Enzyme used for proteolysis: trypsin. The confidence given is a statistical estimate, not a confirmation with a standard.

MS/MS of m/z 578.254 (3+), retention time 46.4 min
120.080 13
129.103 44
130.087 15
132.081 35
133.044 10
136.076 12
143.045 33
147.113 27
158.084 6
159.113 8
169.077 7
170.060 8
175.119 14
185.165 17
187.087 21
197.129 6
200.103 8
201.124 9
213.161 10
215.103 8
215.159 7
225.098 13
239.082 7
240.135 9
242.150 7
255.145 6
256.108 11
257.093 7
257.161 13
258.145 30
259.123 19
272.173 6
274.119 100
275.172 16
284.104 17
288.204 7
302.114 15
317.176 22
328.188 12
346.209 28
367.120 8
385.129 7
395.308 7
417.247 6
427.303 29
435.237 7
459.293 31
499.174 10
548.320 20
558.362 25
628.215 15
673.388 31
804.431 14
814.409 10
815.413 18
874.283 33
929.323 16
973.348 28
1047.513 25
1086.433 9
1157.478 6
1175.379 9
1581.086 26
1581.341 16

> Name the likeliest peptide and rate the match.
DWC[+57.0215]SHNEMDVLAQK
ID confidence: 99%

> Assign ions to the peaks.
129.103,y1-H2O
130.087,y1-NH3
133.044,imm(C(cam))
147.113,y1
257.161,y2-H2O
258.145,y2-NH3
274.119,a2
275.172,y2
284.104,b2-H2O
302.114,b2
328.188,int(DVL)
346.209,y3
367.120,int(C[+57.0215]SH-H2O)
385.129,int(C[+57.0215]SH)
459.293,y4
499.174,int(C[+57.0215]SHN)
558.362,y5
673.388,y6
804.431,y7
929.323,b7
1047.513,y9
1175.379,b9